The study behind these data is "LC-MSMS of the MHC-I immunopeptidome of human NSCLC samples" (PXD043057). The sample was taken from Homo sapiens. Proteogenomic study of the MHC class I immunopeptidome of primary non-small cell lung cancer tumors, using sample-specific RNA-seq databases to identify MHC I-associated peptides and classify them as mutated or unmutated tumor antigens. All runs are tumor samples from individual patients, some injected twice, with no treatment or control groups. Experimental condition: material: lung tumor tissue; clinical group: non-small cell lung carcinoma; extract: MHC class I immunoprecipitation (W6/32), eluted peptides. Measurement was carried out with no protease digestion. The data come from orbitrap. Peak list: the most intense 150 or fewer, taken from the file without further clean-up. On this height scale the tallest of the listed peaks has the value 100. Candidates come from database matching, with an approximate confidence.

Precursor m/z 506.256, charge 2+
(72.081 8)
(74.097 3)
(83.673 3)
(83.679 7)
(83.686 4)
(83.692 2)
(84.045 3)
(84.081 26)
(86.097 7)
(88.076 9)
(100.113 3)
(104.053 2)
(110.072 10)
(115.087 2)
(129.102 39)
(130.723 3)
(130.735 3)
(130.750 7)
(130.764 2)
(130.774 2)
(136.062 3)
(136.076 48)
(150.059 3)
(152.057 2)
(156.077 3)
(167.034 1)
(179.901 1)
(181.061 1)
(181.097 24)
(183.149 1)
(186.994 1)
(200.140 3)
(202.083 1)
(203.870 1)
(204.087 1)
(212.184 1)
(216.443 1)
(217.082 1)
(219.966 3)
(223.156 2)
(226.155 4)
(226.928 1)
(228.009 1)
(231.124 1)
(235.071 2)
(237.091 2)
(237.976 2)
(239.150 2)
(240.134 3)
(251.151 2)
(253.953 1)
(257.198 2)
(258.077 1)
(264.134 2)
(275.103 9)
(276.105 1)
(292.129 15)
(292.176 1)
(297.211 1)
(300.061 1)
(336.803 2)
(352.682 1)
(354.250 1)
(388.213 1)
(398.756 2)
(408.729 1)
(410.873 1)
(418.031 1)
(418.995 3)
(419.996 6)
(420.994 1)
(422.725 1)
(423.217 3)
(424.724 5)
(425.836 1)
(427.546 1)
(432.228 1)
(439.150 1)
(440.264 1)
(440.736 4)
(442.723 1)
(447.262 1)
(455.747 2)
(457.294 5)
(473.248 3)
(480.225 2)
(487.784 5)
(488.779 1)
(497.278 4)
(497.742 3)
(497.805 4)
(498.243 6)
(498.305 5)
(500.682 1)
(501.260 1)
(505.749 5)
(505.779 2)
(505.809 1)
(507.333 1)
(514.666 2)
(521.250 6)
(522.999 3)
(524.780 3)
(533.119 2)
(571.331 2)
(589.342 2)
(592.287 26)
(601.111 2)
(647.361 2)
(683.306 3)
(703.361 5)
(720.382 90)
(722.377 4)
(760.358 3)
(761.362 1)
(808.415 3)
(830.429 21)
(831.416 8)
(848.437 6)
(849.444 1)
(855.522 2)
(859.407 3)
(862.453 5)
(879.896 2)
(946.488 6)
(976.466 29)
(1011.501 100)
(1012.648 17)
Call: YQKARQSM
Posterior probability: 0.99
Modified residues: none | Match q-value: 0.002 | From protein: RNA polymerase II elongation factor ELL (ELL, P55199) | Position in protein: 127-134 | Protein's organism: Homo sapiens | Neutral mass: 1010.497 Da
Assigned peaks: 1011.501 is parent, 720.382 is y6, 136.076 is Y immonium, 592.287 is y5, 84.081 is K-17 immonium, 830.429 is y7-18, 292.129 is b2, 275.103 is b2-17, 831.416 is y7-17, 521.250 is y4, 848.437 is y7, 703.361 is y6-17, 424.724 is y7^2+, 862.453 is b7, 150.059 is y1, 84.045 is Q-17 immonium, 423.217 is b7-17^2+, 473.248 is b4-18, 497.742 is parent-17^2+, 647.361 is b5, 237.091 is y2, 104.053 is M immonium, 264.134 is a2, 422.725 is b7-18^2+, 388.213 is b6^2+, 276.105 is b2-17 13C, 849.444 is y7 13C